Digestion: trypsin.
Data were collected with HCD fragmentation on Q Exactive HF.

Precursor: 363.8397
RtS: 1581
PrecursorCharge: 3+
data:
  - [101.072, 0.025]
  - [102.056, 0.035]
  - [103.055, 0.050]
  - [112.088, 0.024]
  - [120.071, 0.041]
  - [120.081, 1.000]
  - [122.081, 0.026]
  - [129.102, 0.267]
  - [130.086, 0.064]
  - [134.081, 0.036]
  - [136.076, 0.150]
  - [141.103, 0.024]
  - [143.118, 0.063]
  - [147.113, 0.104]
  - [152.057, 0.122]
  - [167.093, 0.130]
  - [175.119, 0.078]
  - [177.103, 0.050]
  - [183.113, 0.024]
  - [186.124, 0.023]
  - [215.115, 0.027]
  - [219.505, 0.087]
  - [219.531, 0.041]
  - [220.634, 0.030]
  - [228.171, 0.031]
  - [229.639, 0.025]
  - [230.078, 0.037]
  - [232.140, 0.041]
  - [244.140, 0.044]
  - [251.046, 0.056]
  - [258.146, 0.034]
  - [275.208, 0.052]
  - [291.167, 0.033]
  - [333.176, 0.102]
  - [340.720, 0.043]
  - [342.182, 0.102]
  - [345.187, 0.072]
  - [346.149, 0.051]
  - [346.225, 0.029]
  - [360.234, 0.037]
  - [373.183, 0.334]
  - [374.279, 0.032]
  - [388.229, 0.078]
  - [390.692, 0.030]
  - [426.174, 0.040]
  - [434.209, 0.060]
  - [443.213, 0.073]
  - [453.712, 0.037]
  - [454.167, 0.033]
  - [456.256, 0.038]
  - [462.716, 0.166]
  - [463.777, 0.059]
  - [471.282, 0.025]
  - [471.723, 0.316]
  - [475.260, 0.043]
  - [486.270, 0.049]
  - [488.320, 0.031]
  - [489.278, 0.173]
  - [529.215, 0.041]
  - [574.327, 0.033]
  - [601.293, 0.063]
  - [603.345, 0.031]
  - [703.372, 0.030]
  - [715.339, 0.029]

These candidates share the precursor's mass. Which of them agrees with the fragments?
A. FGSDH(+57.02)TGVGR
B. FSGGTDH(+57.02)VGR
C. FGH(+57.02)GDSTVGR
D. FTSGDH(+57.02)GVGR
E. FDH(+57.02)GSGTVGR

A.

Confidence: 90%
Fragment annotation: 120.081 = imm F | 471.723 = y9++ | 489.278 = y5+ | 462.716 = y9-H2O++ | 342.182 = y6++ | 333.176 = y6-H2O++ | 175.119 = y1+ | 388.229 = y4+ | 443.213 = y8++ | 434.209 = y8-H2O++ | 177.103 = a2+ | 232.140 = y2+ | 258.146 = int(TGV) | 454.167 = int(GSDH(+57.02)) | 390.692 = y7-H2O++ | 215.115 = y2-NH3+ | 112.088 = imm R-NH3